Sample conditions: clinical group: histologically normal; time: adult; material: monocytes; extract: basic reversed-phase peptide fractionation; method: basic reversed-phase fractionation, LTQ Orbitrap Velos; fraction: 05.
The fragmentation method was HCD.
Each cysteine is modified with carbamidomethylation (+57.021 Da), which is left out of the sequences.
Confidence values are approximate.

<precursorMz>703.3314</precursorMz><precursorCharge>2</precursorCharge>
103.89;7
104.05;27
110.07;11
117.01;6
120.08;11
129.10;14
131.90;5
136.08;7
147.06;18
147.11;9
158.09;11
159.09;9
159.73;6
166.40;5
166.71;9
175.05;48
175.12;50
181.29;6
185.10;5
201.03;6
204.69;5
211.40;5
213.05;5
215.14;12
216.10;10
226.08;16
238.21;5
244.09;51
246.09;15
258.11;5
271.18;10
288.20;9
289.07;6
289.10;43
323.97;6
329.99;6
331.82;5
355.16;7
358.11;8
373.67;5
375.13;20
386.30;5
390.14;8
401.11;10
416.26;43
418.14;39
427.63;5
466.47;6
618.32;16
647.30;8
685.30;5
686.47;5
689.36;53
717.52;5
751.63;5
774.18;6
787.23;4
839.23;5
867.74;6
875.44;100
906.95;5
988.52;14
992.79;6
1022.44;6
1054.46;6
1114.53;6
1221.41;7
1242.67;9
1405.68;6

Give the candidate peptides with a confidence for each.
{"(carb)-MNEIWASDQIR": "99%"}

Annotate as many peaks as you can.
imm(M) at 104.05 | a1 at 147.06 | y1-NH3 at 158.09 | imm(W) at 159.09 | b1 at 175.05 | y1 at 175.12 | internal-NE-CO at 216.10 | internal-NE-H2O at 226.08 | internal-NE at 244.09 | y2-NH3 at 271.18 | y2 at 288.20 | b2 at 289.10 | a3 at 390.14 | b3-NH3 at 401.11 | y3 at 416.26 | b3 at 418.14 | y5 at 618.32 | y6 at 689.36 | y7 at 875.44 | y8 at 988.52

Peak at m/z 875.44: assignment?
The ion y7 gives the peak at m/z 875.44; it corresponds to the last 7 residues (WASDQIR), charge 1+.